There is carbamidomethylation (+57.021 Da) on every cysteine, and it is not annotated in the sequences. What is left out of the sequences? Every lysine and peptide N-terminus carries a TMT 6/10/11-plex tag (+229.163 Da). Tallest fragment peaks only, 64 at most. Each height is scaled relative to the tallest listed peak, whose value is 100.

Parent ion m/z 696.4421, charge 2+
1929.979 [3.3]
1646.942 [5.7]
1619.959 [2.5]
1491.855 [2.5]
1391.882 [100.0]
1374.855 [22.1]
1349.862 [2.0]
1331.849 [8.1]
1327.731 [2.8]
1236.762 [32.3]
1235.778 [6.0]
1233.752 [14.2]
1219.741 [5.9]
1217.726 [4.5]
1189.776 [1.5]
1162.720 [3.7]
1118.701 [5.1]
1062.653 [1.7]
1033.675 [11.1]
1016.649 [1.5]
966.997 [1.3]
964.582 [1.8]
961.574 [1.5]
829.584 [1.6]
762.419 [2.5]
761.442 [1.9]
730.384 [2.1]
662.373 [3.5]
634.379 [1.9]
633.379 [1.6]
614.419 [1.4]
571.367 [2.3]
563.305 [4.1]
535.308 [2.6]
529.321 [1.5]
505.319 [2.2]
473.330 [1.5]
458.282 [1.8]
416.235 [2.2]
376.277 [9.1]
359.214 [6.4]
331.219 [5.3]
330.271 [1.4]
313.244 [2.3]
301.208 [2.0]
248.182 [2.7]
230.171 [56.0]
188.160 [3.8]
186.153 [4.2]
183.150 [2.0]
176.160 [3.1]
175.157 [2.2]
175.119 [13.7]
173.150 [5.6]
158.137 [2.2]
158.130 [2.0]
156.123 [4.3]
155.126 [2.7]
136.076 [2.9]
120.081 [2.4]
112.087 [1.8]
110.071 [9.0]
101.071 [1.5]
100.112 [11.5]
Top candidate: EGFVVKVR
ID confidence: 90%
Not ruled out: none in contention
Formula: C59[13C]8H112N14[15N]2O15; Intensity explained: 51%; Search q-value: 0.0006; Measured neutral mass: 1390.870 Da; Order taken from the database: none
Matched peaks: 1391.882 = parent | 230.171 = cleaved tag | 175.119 = y1 | 1033.675 = y7 | 359.214 = b1 | 331.219 = a1 | 1118.701 = b6 | 563.305 = b3 | 662.373 = b4 | 535.308 = a3 | 120.081 = Imm-F | 416.235 = b2 | 761.442 = b5 | 634.379 = a4 | 112.087 = Imm-R-NH3 | 829.584 = y5 | 1016.649 = y7-NH3 | 614.419 = y3-NH3

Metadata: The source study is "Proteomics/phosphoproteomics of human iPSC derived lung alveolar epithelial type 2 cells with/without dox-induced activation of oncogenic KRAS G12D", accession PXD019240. Sample species: Homo sapiens. Recorded for this sample: strain: iPSC line with NKX2-1 GFP and SFTPC tdTomato reporters; material: iPSC-derived alveolar epithelial type 2 cells; genotype: doxycycline-inducible KRAS G12D in AAVS1; extract: whole proteome; tmt mix: doxycycline vs vehicle. Protease for the digest: trypsin. The instrument was Q Exactive HF-X. Fragment peaks have been charge-reduced to 1+ wherever their charge could be determined.